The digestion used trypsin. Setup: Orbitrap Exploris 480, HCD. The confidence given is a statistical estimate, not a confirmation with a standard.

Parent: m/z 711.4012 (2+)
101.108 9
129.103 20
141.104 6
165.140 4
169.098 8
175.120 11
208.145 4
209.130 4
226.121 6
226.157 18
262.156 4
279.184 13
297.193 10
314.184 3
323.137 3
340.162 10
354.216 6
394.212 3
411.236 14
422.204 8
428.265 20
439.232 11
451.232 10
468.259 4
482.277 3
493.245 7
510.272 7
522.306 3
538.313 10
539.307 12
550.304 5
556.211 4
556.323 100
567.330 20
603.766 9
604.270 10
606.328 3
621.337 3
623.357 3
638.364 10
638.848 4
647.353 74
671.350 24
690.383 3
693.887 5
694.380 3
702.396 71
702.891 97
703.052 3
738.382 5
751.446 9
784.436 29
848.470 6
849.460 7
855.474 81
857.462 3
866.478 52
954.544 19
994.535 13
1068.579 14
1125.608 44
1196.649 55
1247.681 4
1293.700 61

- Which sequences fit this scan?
    KPAGNVAIDQPGVR [0.99]

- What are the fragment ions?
  175.120 y1+ | 428.265 y4+ | 556.323 y5+ | 671.350 y6+ | 784.436 y7+ | 855.474 y8+ | 954.544 y9+ | 1068.579 y10+ | 1125.608 y11+ | 1196.649 y12+ | 1293.700 y13+ | 647.353 y13++ | 226.157 b2+ | 297.193 b3+ | 354.216 b4+ | 468.259 b5+ | 567.330 b6+ | 638.364 b7+ | 751.446 b8+ | 866.478 b9+ | 994.535 b10+ | 1247.681 b13+ | 314.184 y3-NH3+ | 411.236 y4-NH3+ | 208.145 b2-H2O+ | 209.130 b2-NH3+ | 279.184 b3-H2O+ | 451.232 b5-NH3+ | 550.304 b6-NH3+ | 621.337 b7-NH3+ | 848.470 b9-H2O+ | 849.460 b9-NH3+ | 101.108 a1+ | 702.396 prec-H2O++ | 702.891 prec-NH3++ | 141.104 internal PA-CO | 169.098 internal PA | 226.121 internal QP | 340.162 internal PAGN | 439.232 internal PAGNV | 510.272 internal PAGNVA

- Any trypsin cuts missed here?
  It has none.